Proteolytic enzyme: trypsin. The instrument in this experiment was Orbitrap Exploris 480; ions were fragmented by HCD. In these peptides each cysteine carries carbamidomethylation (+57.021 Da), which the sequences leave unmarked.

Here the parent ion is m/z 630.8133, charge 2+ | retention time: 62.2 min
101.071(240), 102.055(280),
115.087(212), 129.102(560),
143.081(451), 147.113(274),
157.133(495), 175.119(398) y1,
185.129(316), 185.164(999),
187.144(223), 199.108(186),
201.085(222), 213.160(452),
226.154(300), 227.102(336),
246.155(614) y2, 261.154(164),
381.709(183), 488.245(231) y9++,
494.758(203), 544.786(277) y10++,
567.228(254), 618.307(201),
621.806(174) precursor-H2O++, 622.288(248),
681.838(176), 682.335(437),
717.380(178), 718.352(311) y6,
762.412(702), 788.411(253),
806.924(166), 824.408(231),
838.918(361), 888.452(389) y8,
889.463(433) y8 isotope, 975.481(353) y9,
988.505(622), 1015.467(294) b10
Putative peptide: GDLSGLNKDDAR 99%
Formula: C50H85N17O21; Bond coverage: 6 of 11; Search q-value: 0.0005; Measured neutral mass: 1259.612 Da; Termini: one end was not made by the enzyme